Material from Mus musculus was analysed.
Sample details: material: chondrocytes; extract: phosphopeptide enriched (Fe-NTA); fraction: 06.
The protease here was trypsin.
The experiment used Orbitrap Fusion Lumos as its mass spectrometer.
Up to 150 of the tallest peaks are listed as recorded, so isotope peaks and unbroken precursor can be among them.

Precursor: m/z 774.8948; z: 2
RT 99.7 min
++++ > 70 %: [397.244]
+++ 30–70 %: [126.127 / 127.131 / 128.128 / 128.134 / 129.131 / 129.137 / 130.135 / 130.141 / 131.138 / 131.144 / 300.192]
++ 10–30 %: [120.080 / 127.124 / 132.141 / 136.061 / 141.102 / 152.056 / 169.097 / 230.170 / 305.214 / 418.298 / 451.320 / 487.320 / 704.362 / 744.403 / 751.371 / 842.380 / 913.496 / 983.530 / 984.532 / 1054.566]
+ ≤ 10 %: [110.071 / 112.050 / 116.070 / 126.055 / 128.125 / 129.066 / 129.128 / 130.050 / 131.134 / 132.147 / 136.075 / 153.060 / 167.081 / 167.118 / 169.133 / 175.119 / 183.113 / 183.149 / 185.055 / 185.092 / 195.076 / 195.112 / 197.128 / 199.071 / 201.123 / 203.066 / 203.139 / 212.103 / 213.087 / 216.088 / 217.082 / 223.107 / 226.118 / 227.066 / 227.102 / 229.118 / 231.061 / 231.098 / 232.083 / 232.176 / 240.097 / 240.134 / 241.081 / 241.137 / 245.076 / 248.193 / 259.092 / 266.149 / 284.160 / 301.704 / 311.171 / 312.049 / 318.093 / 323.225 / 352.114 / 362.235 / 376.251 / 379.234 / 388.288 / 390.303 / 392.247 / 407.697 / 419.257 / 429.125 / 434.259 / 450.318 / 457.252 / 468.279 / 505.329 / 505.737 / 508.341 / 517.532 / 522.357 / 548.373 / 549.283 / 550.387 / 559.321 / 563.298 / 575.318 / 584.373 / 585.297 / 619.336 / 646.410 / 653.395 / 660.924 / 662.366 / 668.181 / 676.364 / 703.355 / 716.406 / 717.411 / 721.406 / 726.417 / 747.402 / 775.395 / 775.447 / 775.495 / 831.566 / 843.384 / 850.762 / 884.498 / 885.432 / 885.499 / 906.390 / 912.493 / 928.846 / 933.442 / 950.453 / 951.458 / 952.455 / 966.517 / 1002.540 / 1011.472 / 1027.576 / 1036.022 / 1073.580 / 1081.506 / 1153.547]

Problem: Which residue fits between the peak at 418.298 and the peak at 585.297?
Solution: The spacing comes out at 166.999. That corresponds to serine (S) with phosphorylation, residue mass 166.998.

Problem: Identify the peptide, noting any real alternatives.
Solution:
1) (tmtpro)-LS(ph)PC(cam)PAAAPPAL, probability 99%

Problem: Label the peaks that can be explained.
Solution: 126.127 -> reporter ion | 127.124 -> reporter ion | 127.131 -> reporter ion | 128.125 -> reporter ion | 128.128 -> reporter ion | 128.134 -> reporter ion | 129.128 -> reporter ion | 129.131 -> reporter ion | 129.137 -> reporter ion | 130.135 -> reporter ion | 130.141 -> reporter ion | 131.134 -> reporter ion | 131.138 -> reporter ion | 131.144 -> reporter ion | 132.141 -> reporter ion | 132.147 -> reporter ion | 203.139 -> y2 | 240.134 -> PAA internal | 241.137 -> PAA internal iso1 | 266.149 -> APP internal | 300.192 -> y3 | 305.214 -> cleaved tag | 311.171 -> PAAA internal | 379.234 -> y4-H2O | 390.303 -> a1 | 397.244 -> y4 | 418.298 -> b1 | 468.279 -> y5 | 487.320 -> b2-H3PO4 | 584.373 -> b3-H3PO4 | 585.297 -> b2 | 744.403 -> b4-H3PO4 | 842.380 -> b4 | 843.384 -> b4 iso1 | 912.493 -> b6-H3PO4 | 983.530 -> b7-H3PO4 | 1054.566 -> b8-H3PO4 | 1081.506 -> b7

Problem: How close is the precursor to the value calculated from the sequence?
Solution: m/z calculated: 774.8945. Resulting error: +0.4 ppm.